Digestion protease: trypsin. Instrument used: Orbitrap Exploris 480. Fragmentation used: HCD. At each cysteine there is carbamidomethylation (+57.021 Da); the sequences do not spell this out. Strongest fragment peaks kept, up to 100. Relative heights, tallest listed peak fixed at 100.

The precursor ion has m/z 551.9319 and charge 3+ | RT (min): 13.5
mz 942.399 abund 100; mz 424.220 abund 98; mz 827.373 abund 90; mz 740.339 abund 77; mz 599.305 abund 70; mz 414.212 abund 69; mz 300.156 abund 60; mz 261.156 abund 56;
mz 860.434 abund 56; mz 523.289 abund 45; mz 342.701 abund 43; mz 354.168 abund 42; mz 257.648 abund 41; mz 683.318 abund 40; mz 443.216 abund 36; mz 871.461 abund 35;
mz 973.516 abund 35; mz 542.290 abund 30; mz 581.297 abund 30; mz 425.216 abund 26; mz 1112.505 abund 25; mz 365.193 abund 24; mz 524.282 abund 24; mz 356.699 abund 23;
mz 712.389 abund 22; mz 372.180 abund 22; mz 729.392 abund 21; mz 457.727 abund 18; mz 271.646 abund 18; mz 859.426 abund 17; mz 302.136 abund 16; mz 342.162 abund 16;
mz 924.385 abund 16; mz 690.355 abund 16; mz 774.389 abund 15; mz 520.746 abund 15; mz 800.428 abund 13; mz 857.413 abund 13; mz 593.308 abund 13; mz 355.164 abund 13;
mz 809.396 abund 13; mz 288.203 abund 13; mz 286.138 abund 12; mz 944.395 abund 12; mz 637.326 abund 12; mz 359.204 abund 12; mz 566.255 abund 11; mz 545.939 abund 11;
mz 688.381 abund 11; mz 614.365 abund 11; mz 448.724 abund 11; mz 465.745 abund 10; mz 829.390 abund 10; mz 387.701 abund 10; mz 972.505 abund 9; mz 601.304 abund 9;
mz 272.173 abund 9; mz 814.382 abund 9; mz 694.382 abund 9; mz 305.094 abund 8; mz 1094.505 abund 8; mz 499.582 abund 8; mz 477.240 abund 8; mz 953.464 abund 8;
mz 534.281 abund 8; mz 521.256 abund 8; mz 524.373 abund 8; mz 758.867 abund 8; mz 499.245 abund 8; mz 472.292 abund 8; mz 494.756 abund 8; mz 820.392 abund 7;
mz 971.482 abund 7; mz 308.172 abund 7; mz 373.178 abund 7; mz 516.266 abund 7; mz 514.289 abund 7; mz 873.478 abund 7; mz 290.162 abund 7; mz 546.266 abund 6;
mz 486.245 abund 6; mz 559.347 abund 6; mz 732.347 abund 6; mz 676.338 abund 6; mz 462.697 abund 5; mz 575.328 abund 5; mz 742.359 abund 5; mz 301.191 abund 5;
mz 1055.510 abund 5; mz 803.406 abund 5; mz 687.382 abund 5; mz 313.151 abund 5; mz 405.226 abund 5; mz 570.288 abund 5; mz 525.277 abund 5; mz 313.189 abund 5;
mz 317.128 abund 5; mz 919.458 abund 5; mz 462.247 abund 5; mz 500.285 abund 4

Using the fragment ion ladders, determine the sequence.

Neutral precursor mass: 1652.774 Da, from m/z 551.9319 at charge 3+.

y series (read from the C-terminus; start 19.018, water plus a proton):
y(n) 261.156: +242.138 = a gap consistent with E + L/I, or K + N
y(n) 424.220: +163.064 = Y
y(n) 523.289: +99.069 = V
y(n) 683.318: +160.029 = C(+57.02)
y(n) 740.339: +57.021 = G
y(n) 827.373: +87.034 = S
y(n) 942.399: +115.026 = D
y(n) 1112.505: +170.106 = a gap consistent with A + V, or G + L/I
Remaining mass between the last y ion and MH+: 541.28 = a stretch that the mass alone does not identify

Take a proton (1.007) as the start and read the b series from the N-terminus:
b(n) 372.180: +371.173 = a stretch that the mass alone does not identify
b(n) 443.216: +71.036 = A
b(n) 542.290: +99.074 = V
b(n) 599.305: +57.015 = G
b(n) 712.389: +113.084 = L/I

Partial sequence: [371.173 Da]AVGLDSGCVY[242.138 Da]. I and L are not distinguished.

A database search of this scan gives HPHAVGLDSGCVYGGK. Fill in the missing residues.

HPH accounts for the 371.173 gap (calc. 371.171).
GGK accounts for the 242.138 gap (calc. 242.138).
The peptide's calculated mass is 1652.773 Da.

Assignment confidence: 0.99
What each peak is: 261.156: y3 | 271.646: b5(2+) | 286.138: internal GLD | 300.156: b6(2+) | 305.094: internal SGC | 308.172: internal HAV | 317.128: internal GCV | 342.162: y6(2+) | 354.168: b3-H2O | 356.699: b7(2+) | 365.193: internal HAVG | 372.180: b3 | 405.226: internal PHAV | 414.212: b8(2+) | 424.220: y4 | 443.216: b4 | 448.724: b9-H2O(2+) | 457.727: b9(2+) | 462.247: internal PHAVG | 462.697: y9-H2O(2+) | 486.245: b10(2+) | 514.289: a5 | 523.289: y5 | 542.290: b5 | 566.255: b11(2+) | 575.328: internal PHAVGL | 581.297: b6-H2O | 599.305: b6 | 683.318: y6 | 694.382: b7-H2O | 712.389: b7 | 740.339: y7 | 758.867: y15(2+) | 827.373: y8 | 924.385: y9-H2O | 942.399: y9 | 953.464: b10-H2O | 1094.505: y11-H2O | 1112.505: y11